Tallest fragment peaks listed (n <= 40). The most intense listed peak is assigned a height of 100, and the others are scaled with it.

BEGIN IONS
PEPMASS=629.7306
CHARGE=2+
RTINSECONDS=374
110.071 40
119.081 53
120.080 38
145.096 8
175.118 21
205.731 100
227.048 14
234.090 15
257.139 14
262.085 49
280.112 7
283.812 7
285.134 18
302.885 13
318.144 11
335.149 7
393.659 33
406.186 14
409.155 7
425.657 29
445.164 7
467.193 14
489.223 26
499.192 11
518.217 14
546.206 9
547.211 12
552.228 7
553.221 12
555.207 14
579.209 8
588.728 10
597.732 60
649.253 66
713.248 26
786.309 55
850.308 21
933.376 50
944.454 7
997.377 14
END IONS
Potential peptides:
  TC(cam)FHC(cam)M(ox)AC(cam)R (secure)
Chemical formula: C48H75N17O15S4
Error: -3.6 ppm
Share of listed intensity explained: 70%
Backbone bonds with an ion: 8 of 8
Organism: Mus musculus
Precursor neutral mass: 1257.447 Da
Stretches of unproven order: none
Assignments: y5-CH4SO at 649.25, prec-CH4SO++ at 597.73, y6-CH4SO at 786.31, y7-CH4SO at 933.38, b2 at 262.09, immonium H at 110.07, immonium F at 120.08, y6-CH4SO++ at 393.66, y6++ at 425.66, y5 at 713.25, y4-CH4SO at 489.22, y1 at 175.12, y6 at 850.31, a2 at 234.09, a4 at 518.22, y7 at 997.38, y3 at 406.19, y7-CH4SO++ at 467.19, y8-CH4SO++ at 547.21, y4 at 553.22, y7++ at 499.19, b4 at 546.21, y8++ at 579.21, b3 at 409.16, int C(cam)FH at 445.16, y2 at 335.15

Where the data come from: The sample derives from Mus musculus. The proteins were cleaved with trypsin. Acquisition details: instrument Q Exactive, fragmentation HCD.